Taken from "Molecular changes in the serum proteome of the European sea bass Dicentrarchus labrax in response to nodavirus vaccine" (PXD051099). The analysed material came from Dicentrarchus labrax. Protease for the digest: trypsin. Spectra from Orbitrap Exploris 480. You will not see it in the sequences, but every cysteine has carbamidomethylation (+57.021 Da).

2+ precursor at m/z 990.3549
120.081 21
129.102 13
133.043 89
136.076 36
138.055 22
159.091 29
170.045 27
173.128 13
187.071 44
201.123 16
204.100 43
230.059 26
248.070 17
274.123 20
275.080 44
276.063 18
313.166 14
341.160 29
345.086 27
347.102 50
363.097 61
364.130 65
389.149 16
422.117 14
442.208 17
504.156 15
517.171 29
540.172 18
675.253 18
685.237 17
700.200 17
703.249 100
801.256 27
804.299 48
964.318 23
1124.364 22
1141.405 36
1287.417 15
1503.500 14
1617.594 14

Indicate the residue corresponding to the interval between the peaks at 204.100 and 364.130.
The separation is 160.030, consistent with cysteine (C) with carbamidomethylation at residue mass 160.031.

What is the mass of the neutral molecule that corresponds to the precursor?
The expression (m/z − 1.00728) × 2 evaluates to 1978.695 Da.

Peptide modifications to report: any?
No reportable modification.

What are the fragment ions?
133.043 -> a1, 136.076 -> imm(Y), 159.091 -> imm(W), 187.071 -> y2-NH3, 204.100 -> y2, 230.059 -> b2-H2O, 248.070 -> b2, 274.123 -> int. LC, 275.080 -> int. CN, 341.160 -> int. PGW, 345.086 -> b3-H2O, 347.102 -> y3-NH3, 363.097 -> b3, 364.130 -> y3, 389.149 -> int. DLC, 422.117 -> int. TCC, 442.208 -> int. PGWT, 517.171 -> b5, 675.253 -> a6, 685.237 -> b6-H2O, 703.249 -> b6, 804.299 -> b7, 964.318 -> b8, 1124.364 -> b9, 1287.417 -> b10, 1503.500 -> b12, 1617.594 -> y13

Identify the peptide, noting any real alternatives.
CSDPGWTCCYTDLCNA
Confidence in the match: firm, 99%
Runners-up: -

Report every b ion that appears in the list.
b2, b3, b5, b6, b7, b8, b9, b10 and b12.

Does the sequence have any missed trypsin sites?
Missed sites: 0.